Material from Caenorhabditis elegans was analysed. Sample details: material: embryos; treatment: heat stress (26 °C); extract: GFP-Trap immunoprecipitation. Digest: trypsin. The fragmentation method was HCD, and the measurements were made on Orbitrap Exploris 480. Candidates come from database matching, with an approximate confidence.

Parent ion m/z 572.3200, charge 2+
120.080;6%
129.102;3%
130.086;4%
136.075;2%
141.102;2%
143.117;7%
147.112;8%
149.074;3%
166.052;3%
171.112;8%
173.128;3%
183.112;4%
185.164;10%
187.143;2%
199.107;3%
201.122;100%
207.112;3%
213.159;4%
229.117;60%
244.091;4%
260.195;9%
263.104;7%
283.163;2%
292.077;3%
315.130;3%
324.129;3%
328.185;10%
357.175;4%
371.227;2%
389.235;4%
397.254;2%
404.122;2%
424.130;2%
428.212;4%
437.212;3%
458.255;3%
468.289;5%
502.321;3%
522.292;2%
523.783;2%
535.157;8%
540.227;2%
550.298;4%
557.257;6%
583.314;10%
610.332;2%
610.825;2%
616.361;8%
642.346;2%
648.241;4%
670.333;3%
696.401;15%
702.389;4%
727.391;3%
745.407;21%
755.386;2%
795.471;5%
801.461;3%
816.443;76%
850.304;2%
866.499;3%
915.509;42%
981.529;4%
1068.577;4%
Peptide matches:
  DLVAENLELK 0.90
Modifications: none | Formula: C50H86N12O18 | Monoisotopic mass: 1142.6183 Da | Error: +6.2 ppm | Explained intensity: 73% | Cleavages seen: 8 of 9 | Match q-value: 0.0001 | Protein: Ectopic P granules protein 2 (epg-2, Q95XR4) | Residues: 95-104 | Taxon: Caenorhabditis elegans | Observed mass: 1142.625 Da | Order not shown by the fragments: D1-L2
Peak annotations: y1-18 at 129.102, y1-17 at 130.086, int. VA-28 at 143.117, y1 at 147.112, int. VA at 171.112, int. LV-28 at 185.164, a2 at 201.122, int. LV at 213.159, b2 at 229.117, int. EN at 244.091, y2 at 260.195, int. AEN at 315.130, b3 at 328.185, int. ENL at 357.175, y3-18 at 371.227, y3 at 389.235, int. AENL at 428.212, y8(2+) at 458.255, y4 at 502.321, y5 at 616.361, y6-18 at 727.391, y6 at 745.407, b7 at 755.386, y7 at 816.443, y8 at 915.509